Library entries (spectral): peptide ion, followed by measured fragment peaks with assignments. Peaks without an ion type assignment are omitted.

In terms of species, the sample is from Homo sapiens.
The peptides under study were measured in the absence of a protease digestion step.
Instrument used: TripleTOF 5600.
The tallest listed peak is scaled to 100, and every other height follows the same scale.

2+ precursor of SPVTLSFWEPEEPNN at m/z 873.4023
185.095 (7) [b2]
230.077 (15) [y2-NH3]
247.107 (12) [y2]
284.165 (12) [b3]
327.127 (37) [y3-NH3]
338.134 (8) [EPE-H2O internal]
344.156 (100) [y3]
356.149 (26) [EPE internal]
367.199 (15) [b4-H2O]
385.207 (10) [b4]
480.284 (10) [b5-H2O]
682.267 (16) [y6-NH3]
699.288 (22) [y6]
714.377 (8) [b7-H2O]
828.337 (8) [y7]
900.465 (8) [b8-H2O]
918.479 (8) [b8]
1029.517 (8) [b9-H2O]
1047.522 (14) [b9]
1402.650 (14) [b12]
Match confidence: 0.99

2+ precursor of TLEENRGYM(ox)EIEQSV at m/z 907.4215
187.147 (98) [a2]
215.139 (41) [b2]
315.163 (15) [y3-H2O]
344.180 (20) [b3]
704.338 (16) [y6]
945.439 (18) [b8-H2O]
963.446 (20) [b8]
1046.484 (16) [b9-CH4SO]
1110.497 (37) [b9]
1175.538 (50) [b10-CH4SO]
1211.528 (21) [a10]
1239.527 (97) [b10]
1324.594 (53) [y11-NH3]
1324.612 (17) [a11]
1352.620 (100) [b11]
1417.662 (17) [b12-CH4SO]
1463.672 (16) [b12-H2O]
1481.663 (63) [b12]
1813.831 (16) [precursor]
Match confidence: 0.99